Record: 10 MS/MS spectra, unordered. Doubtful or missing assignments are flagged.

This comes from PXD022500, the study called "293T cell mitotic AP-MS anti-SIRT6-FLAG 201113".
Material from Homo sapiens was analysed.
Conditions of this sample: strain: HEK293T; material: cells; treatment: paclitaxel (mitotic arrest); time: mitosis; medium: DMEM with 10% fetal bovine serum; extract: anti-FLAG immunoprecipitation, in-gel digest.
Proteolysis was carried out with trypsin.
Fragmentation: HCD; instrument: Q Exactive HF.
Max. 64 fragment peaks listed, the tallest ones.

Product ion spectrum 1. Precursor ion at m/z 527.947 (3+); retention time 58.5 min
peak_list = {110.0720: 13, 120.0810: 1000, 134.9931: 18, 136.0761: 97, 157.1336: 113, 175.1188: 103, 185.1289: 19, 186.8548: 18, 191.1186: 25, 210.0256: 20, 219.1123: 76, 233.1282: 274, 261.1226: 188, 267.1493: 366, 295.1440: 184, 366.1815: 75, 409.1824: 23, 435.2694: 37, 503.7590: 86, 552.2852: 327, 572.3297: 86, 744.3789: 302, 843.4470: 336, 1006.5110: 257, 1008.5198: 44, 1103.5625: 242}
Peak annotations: 110.0720 (immonium H), 120.0810 (immonium F), 136.0761 (immonium Y), 157.1336 (int AL-28), 175.1188 (y1), 185.1289 (int AL), 191.1186 (int FA-28), 219.1123 (int FA), 233.1282 (int PY-28), 261.1226 (int PY), 267.1493 (a2), 295.1440 (b2), 366.1815 (b3), 409.1824 (int VD(+57.02)H), 435.2694 (y3), 503.7590 (y7^2), 552.2852 (y8^2), 572.3297 (y4), 744.3789 (y5), 843.4470 (y6), 1006.5110 (y7), 1103.5625 (y8)
Ranking:
1. FFALPYVD(+57.02)HFLR, likely, 70%

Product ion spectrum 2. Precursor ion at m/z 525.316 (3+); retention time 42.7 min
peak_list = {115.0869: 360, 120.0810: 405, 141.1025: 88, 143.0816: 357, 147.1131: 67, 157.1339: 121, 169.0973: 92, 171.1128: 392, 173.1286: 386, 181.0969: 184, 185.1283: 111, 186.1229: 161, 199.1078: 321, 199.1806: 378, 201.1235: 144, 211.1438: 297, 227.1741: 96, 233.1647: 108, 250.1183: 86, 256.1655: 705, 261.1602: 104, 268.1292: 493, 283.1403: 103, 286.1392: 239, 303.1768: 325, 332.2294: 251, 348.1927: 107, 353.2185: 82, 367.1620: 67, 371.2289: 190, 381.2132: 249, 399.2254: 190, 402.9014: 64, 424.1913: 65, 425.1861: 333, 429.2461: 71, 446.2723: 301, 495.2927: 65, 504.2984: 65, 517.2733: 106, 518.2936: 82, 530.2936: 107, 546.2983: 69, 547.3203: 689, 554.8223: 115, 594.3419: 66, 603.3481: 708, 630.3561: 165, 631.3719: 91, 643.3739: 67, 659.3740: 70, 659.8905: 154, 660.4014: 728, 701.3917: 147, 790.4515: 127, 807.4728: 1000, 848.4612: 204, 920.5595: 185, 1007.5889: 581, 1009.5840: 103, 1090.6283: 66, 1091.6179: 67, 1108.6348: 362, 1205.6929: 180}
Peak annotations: 115.0869 (a2), 120.0810 (immonium F), 143.0816 (b2), 147.1131 (y1), 157.1339 (int AI-28), 171.1128 (int PT-28), 173.1286 (int SI-28), 181.0969 (int PT-18), 185.1283 (int AI), 199.1078 (int PT), 199.1806 (int IL-28), 201.1235 (int SI), 211.1438 (int LP), 227.1741 (int IL), 233.1647 (int IF-28), 256.1655 (b3), 261.1602 (int IF), 268.1292 (int PTS-18), 286.1392 (int PTS), 332.2294 (y2), 348.1927 (int SIF), 399.2254 (int LPTS), 429.2461 (y3-17), 446.2723 (y3), 495.2927 (y8-18^2), 504.2984 (y8^2), 530.2936 (y4-17), 547.3203 (y4), 554.8223 (y9^2), 594.3419 (y10-18^2), 603.3481 (y10^2), 643.3739 (y5-17), 659.3740 (int PTSIFL), 659.8905 (y11^2), 660.4014 (y5), 790.4515 (y6-17), 807.4728 (y6), 920.5595 (y7), 1007.5889 (y8), 1090.6283 (y9-18), 1091.6179 (y9-17), 1108.6348 (y9), 1205.6929 (y10)
Ranking:
1. AAILPTSIFLTNK(+57.02)K, toss-up, 55%
2. AAILPTSIFLTNKK(+57.02), long shot, 35%
Source protein: Protein arginine N-methyltransferase 5 (PRMT5, O14744)
Organism: Homo sapiens

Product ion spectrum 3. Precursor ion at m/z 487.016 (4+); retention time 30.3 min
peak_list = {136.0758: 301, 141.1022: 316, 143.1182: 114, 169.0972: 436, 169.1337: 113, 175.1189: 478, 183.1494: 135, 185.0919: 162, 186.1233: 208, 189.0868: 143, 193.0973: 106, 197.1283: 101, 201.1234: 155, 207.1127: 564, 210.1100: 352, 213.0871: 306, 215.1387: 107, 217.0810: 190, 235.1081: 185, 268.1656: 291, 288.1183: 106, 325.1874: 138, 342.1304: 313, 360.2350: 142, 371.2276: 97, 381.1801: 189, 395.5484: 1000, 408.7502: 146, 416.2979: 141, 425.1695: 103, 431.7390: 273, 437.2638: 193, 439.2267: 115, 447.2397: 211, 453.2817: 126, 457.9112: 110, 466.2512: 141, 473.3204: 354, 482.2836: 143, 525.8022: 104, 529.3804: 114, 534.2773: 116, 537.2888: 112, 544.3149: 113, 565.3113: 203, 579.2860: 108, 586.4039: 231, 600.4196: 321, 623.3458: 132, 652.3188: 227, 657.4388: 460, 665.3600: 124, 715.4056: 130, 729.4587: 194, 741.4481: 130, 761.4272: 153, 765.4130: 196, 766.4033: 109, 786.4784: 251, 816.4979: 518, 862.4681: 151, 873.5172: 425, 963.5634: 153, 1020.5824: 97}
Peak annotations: 175.1189 (y1), 268.1656 (b2-17), 288.1183 (int SEA), 342.1304 (int PDE), 408.7502 (y7^2), 416.2979 (y3), 439.2267 (b8-18^2), 453.2817 (b4), 482.2836 (y8^2), 525.8022 (y9^2), 529.3804 (y4), 600.4196 (y5), 665.3600 (b6), 729.4587 (y6), 816.4979 (y7), 963.5634 (y8)
Ranking:
1. (+57.02)-VKPAPDETSFSEALLKR, toss-up, 60%
2. VK(+57.02)PAPDETSFSEALLKR, long shot, 15%

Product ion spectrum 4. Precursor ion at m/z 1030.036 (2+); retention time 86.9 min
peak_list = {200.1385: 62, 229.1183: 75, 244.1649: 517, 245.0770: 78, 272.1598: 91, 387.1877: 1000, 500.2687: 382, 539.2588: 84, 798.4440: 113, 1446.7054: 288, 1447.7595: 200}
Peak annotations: 229.1183 (int LD), 244.1649 (a2), 245.0770 (int DE), 272.1598 (b2), 387.1877 (b3), 500.2687 (b4), 798.4440 (y6), 1446.7054 (y12)
Ranking:
1. (+57.02)-TLDLIDEAYGLDFYILK, toss-up, 40%

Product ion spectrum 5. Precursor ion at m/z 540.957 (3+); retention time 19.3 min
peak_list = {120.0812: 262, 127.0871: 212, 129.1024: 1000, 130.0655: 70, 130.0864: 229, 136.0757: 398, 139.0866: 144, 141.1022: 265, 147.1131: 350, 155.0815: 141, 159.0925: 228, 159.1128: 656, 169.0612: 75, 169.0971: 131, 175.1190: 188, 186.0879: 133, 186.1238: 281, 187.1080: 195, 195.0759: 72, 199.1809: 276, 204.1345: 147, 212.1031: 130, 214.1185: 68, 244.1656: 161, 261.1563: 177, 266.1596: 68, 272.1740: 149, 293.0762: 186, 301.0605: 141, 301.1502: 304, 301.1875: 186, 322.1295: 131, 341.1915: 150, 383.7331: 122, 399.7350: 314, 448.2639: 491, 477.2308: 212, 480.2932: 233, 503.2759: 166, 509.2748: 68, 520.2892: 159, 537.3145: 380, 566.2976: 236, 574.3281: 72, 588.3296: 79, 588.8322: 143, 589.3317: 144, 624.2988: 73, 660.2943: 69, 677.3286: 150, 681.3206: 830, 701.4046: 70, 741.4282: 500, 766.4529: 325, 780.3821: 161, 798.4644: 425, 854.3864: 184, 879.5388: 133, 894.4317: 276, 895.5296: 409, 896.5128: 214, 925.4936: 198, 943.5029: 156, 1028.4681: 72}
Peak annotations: 129.1024 (y1-18), 130.0864 (y1-17), 147.1131 (y1), 159.0925 (immonium W), 195.0759 (b2-17), 212.1031 (b2), 341.1915 (y2), 383.7331 (y6^2), 520.2892 (y4-17), 537.3145 (y4), 588.3296 (y9-18^2), 588.8322 (y9-17^2), 589.3317 (y9-17^2 iso1), 766.4529 (y6), 879.5388 (y7)
Ranking:
1. NPDTQWITKPVH(+57.02)K, likely, 70%

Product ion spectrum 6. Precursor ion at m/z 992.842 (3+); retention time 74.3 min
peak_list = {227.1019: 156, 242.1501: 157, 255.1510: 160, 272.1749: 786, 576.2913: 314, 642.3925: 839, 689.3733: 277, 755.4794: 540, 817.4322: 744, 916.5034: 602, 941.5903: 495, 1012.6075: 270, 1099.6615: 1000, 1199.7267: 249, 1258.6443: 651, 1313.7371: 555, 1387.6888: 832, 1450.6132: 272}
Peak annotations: 227.1019 (int PE), 272.1749 (a2), 642.3925 (y5), 755.4794 (y6), 941.5903 (y8), 1012.6075 (y9), 1099.6615 (y10), 1313.7371 (y12)
Ranking:
1. WIGPVDFSSSDEELVDVSASVLPELKR at M+2, toss-up, 60%

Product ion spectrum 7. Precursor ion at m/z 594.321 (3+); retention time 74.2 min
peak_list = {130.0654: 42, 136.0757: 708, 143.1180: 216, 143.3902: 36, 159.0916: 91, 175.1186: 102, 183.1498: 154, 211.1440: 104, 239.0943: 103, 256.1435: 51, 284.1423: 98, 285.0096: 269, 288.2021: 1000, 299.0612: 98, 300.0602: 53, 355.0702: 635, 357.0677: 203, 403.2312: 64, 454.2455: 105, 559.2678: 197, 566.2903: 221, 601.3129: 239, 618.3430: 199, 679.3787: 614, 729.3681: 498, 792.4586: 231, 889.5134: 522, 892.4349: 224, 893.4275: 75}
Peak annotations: 136.0757 (immonium Y), 143.1180 (a1), 159.0916 (immonium W), 175.1186 (y1), 183.1498 (int PI-28), 211.1440 (int PI), 288.2021 (y2), 403.2312 (y3), 454.2455 (b3), 559.2678 (int PWFQ), 566.2903 (y4), 601.3129 (b4), 679.3787 (y5), 729.3681 (b5), 792.4586 (y6), 889.5134 (y7), 892.4349 (b6)
Ranking:
1. (+57.02)-IPWFQYPIIYDIR, likely, 70%

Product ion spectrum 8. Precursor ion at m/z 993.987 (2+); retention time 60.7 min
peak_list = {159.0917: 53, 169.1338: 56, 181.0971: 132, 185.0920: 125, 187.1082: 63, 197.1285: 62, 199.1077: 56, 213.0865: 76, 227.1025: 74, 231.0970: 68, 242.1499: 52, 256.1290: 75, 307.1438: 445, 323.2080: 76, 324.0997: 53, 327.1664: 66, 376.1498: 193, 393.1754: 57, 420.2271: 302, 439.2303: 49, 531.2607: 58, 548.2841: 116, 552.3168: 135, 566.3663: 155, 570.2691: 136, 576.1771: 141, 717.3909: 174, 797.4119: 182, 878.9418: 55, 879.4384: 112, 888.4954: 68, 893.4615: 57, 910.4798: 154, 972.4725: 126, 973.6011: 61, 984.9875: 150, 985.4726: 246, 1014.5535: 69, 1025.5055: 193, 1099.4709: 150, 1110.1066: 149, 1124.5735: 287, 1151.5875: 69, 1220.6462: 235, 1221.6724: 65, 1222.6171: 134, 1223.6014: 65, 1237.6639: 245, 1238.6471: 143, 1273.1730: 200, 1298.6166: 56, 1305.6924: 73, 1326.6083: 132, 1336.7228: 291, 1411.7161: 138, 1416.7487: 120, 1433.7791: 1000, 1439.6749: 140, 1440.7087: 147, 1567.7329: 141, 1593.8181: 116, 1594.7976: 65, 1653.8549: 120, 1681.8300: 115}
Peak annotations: 169.1338 (int PV-28), 197.1285 (int PV), 213.0865 (b2-18), 231.0970 (b2), 242.1499 (int IQ), 307.1438 (y2), 324.0997 (int YC(+57.02)), 376.1498 (b3-18), 420.2271 (y3), 531.2607 (y4-17), 548.2841 (y4), 717.3909 (y12^2), 797.4119 (y13^2), 878.9418 (y14^2), 879.4384 (y14^2 iso1), 888.4954 (y7), 984.9875 (precursor-18^2), 985.4726 (precursor-17^2), 1025.5055 (y8), 1099.4709 (b9), 1124.5735 (y9), 1220.6462 (y10-17), 1237.6639 (y10), 1326.6083 (b11), 1336.7228 (y11), 1416.7487 (y12-17), 1433.7791 (y12), 1439.6749 (b12), 1567.7329 (b13), 1593.8181 (y13)
Ranking:
1. ETYC(+57.02)PVIVDNLIQLC(+57.02)K + a sodium ion in place of a proton (+21.982 Da) (site open), very likely, 90%
Source protein: Large ribosomal subunit protein mL37 (MRPL37, Q9BZE1)
Organism: Homo sapiens

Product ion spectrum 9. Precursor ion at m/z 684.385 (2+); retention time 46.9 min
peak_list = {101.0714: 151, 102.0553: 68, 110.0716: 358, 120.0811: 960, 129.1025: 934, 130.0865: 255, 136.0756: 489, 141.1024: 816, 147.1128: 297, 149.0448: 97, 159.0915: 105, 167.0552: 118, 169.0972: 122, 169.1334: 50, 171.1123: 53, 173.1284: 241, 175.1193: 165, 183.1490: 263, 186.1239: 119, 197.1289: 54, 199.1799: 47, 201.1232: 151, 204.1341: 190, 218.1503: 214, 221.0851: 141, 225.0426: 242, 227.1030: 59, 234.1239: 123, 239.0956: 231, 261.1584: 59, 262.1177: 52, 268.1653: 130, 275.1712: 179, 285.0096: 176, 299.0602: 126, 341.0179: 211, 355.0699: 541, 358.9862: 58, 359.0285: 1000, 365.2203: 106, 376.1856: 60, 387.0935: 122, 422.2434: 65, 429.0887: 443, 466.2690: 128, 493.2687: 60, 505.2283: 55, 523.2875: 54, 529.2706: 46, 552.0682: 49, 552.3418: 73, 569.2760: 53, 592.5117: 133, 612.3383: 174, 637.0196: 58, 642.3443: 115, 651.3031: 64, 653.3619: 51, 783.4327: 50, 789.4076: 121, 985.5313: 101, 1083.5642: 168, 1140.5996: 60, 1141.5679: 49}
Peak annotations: 102.0553 (immonium E), 120.0811 (immonium F), 129.1025 (y1-18), 130.0865 (y1-17), 147.1128 (y1), 201.1232 (y2-17), 218.1503 (y2), 268.1653 (b2-17), 365.2203 (y3), 376.1856 (int DLF), 466.2690 (y4), 493.2687 (b8-18^2), 505.2283 (int EDLF), 529.2706 (b4), 642.3443 (b5), 789.4076 (b6), 985.5313 (b8-18), 1083.5642 (y9)
Ranking:
1. K(+57.02)VEDLFLTFAK, toss-up, 55%
2. (+57.02)-KVEDLFLTFAK, long shot, 10%

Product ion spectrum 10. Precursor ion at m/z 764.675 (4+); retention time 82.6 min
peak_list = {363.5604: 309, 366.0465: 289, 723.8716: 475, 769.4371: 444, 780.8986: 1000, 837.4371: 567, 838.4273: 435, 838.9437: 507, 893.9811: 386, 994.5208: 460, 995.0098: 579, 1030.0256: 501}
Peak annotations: 769.4371 (b7), 780.8986 (y13^2), 837.4371 (y14^2), 893.9811 (y15^2), 994.5208 (y17^2), 1030.0256 (y18^2)
Ranking:
1. DKLVALELLASNIIDAQNSRPIEDLFR at M+2, toss-up, 60%